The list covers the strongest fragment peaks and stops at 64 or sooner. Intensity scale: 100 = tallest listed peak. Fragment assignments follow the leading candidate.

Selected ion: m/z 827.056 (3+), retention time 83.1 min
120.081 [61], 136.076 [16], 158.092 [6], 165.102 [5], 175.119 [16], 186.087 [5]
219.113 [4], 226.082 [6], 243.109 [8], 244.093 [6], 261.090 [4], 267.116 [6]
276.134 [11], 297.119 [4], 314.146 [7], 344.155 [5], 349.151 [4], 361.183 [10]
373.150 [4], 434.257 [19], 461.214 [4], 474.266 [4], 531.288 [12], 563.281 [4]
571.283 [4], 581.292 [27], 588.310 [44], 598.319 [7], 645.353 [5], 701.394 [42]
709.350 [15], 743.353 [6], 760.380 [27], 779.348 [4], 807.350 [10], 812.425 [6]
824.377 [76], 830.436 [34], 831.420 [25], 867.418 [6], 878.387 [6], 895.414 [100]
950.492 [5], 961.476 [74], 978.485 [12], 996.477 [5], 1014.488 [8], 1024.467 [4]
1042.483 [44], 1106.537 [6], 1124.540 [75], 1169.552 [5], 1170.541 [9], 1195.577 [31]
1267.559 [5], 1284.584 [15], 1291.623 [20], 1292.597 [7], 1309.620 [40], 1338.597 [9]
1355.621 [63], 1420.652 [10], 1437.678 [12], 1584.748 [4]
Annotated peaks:
- 175.12: y(1) +R
- 361.18: y(3) +GE
- 474.27: y(4) +L
- 531.29: y(5) +G
- 588.31: y(6) +G
- 701.39: y(7) +L
- 830.44: y(8) +E
- 961.48: y(9) +M
- 1124.54: y(10) +Y
- 1195.58: y(11) +A
- 1309.62: y(12) +N
- 1437.68: y(13) +Q
- 1584.75: y(14) +F
- 434.26: b(1) +(tmtpro)-E
- 581.29: b(2) +M(ox)
- 709.35: b(3) +Q
- 824.38: b(4) +D
- 895.41: b(5) +A
- 1042.48: b(6) +F
- 1170.54: b(7) +Q
- 1284.58: b(8) +N
- 1355.62: b(9) +A
- 158.09: y(1)-NH3
- 344.16: y(3)-NH3
- 571.28: y(6)-NH3
- 812.43: y(8)-H2O
- 1106.54: y(10)-H2O
- 1292.60: y(12)-NH3
- 1420.65: y(13)-NH3
- 563.28: b(2)-H2O
- 645.35: b(3)-CH4SO
- 760.38: b(4)-CH4SO
- 807.35: b(4)-NH3
- 831.42: b(5)-CH4SO
- 878.39: b(5)-NH3
- 978.49: b(6)-CH4SO
- 1024.47: b(6)-H2O
- 1267.56: b(8)-NH3
- 1291.62: b(9)-CH4SO
- 1338.60: b(9)-NH3
- 867.42: a(5)
- 1014.49: a(6)
- 186.09: internal NA
- 219.11: internal AF
- 243.11: internal QN
- 244.09: internal QD
- 261.09: internal ME
- 276.13: internal FQ
- 314.15: internal QNA
- 349.15: internal NAY
- 461.21: internal AFQN
- 120.08: immonium F
- 136.08: immonium Y
Peptide: (tmtpro)-EM(ox)QDAFQNAYMELGGLGER
How sure: 0.99
Runners-up: n/a
Modified residues: a TMTpro tag on the N-terminus and oxidation on M2
Molecular formula: C99[13C]7H164N26[15N]2O36S2
Monoisotopic mass: 2478.1480 Da
Share of listed intensity explained: 95%
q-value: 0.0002
Protein: Sodium/potassium-transporting ATPase subunit alpha-2 (Atp1a2, P06686)
Protein positions: 530-548
Organism: Rattus norvegicus
Precursor neutral mass: 2478.146 Da
Order taken from the database: G17-E18

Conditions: The specimen is from Rattus norvegicus. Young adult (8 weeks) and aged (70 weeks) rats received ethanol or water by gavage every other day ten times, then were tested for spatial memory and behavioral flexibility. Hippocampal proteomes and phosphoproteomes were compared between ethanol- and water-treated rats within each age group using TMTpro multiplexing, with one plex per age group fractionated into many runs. Conditions of this sample: material: hippocampus; time: aged (70 weeks old at start); tmt mix: ethanol gavage and water gavage rats; fraction: 21. Proteins were proteolysed with trypsin. What were the spectra measured on? Q Exactive HF.